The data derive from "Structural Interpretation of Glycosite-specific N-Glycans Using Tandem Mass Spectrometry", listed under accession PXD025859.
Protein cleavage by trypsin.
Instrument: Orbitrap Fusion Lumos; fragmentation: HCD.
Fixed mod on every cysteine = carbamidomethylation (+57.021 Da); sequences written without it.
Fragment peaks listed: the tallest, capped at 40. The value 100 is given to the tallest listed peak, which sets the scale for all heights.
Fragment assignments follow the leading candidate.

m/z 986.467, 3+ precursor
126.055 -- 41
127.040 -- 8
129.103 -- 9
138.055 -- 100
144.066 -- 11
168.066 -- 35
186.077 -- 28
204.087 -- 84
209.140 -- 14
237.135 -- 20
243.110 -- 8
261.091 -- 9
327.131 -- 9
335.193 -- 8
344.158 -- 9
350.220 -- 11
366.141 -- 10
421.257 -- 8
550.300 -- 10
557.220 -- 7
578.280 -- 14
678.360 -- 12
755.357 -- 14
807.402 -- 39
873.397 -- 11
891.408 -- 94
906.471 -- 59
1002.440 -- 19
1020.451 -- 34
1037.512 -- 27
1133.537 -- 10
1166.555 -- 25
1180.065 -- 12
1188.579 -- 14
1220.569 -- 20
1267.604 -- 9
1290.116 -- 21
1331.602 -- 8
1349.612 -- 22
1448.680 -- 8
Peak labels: y1-H2O+ at 129.103; a2+ at 209.140; b2+ at 237.135; int NQ at 243.110; int ME at 261.091; y3+ at 335.193; int TNQ at 344.158; b3+ at 350.220; b4+ at 421.257; b5+ at 550.300; int PSENE at 557.220; y5+ at 578.280; b6+ at 678.360; b13++ at 755.357; b7+ at 807.402; y8-H2O+ at 873.397; y8+ at 891.408; b8+ at 906.471; y9-H2O+ at 1002.440; y9+ at 1020.451; b9+ at 1037.512; y10+ at 1133.537; b10+ at 1166.555; y11+ at 1220.569; b11+ at 1267.604; y12-H2O+ at 1331.602; y12+ at 1349.612; y13+ at 1448.680
Putative peptide: HVIAEQEVMETNQVESIEPSENETSK (0.99)
Elemental formula: C122H197N33O50S; Calculated mass: 2956.3608 Da; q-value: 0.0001; From protein: Pinin (Pnn, O35691); Taxon: Mus musculus; Order not fixed by the main ion series: H1-V2, N12-Q13, P19-E21, N22-E23, T24-K26